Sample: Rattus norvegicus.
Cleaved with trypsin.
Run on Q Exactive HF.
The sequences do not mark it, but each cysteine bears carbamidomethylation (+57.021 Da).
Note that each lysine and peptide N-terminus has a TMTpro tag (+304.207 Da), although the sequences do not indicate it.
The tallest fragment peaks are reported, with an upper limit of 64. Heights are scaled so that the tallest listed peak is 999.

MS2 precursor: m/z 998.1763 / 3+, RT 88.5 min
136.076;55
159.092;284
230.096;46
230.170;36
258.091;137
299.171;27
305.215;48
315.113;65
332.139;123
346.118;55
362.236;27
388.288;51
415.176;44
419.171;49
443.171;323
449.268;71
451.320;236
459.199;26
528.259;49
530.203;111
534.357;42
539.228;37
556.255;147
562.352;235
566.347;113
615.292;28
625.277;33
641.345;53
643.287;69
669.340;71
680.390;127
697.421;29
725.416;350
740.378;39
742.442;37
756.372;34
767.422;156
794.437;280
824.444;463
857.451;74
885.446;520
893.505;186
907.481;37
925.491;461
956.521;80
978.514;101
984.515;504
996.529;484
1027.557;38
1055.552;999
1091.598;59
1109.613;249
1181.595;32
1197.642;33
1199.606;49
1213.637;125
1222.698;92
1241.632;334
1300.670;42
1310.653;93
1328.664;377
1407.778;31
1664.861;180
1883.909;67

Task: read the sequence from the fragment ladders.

Precursor neutral mass is 2991.507 Da (m/z 998.1763, charge state 3+).

y series | from C-terminus | start H2O + H+ (19.018):
y1 451.320: +432.302 = K(+304.21)
y2 566.347: +115.027 = D
y3 680.390: +114.043 = N
y4 767.422: +87.032 = S
y5 824.444: +57.022 = G
y6 925.491: +101.047 = T
y7 996.529: +71.038 = A
y8 1109.613: +113.084 = L/I
y9 1222.698: +113.085 = L/I
y11 1407.778: +185.080 = perhaps A + N, or G + Q (order unknown)
y13 1664.861: +257.083 = perhaps C(+57.02) + P, or E + Q (order unknown)
Difference between MH+ and the last y ion: 1327.65 = residues not identified by this step

Reading from the N-terminal end, the b series starts at a proton (1.007):
b1 362.236: +361.229 = G with the terminal +304.21
b2 449.268: +87.032 = S
b3 562.352: +113.084 = L/I
b4 725.416: +163.064 = Y
b5 885.446: +160.030 = C(+57.02)
b6 984.515: +99.069 = V
b7 1055.552: +71.037 = A
b8 1241.632: +186.080 = W
b9 1328.664: +87.032 = S
b ion 1883.909: +555.245 = residues not identified by this step

Together the steps give GSLYCVAWS{257.083}{185.080}LLATGSNDK, with each open stretch written as its mass. L stands for leucine or isoleucine, which have the same mass.

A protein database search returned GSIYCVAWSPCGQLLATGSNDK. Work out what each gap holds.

257.083 Da is PC(cam), whose residues add up to 257.083.
185.080 Da is GQ, whose residues add up to 185.080.
Peptide mass: 2991.508 Da (calculated).

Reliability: 0.99
What each peak is: 136.076 is Y immonium, 159.092 is W immonium, 230.096 is internal PC-CO, 258.091 is internal PC, 299.171 is internal GQL, 305.215 is tag ion, 315.113 is internal PCG, 346.118 is internal CGQ, 362.236 is b1, 443.171 is internal PCGQ, 449.268 is b2, 451.320 is y1, 459.199 is internal CGQL, 534.357 is a3, 556.255 is internal PCGQL, 562.352 is b3, 566.347 is y2, 669.340 is internal PCGQLL, 680.390 is y3, 697.421 is a4, 725.416 is b4, 767.422 is y4, 824.444 is y5, 857.451 is a5, 885.446 is b5, 907.481 is y6-H2O, 925.491 is y6, 956.521 is a6, 978.514 is y7-H2O, 984.515 is b6, 996.529 is y7, 1027.557 is a7, 1055.552 is b7, 1091.598 is y8-H2O, 1109.613 is y8, 1213.637 is a8, 1222.698 is y9, 1241.632 is b8, 1300.670 is a9, 1310.653 is b9-H2O, 1328.664 is b9, 1407.778 is y11, 1664.861 is y13, 1883.909 is b14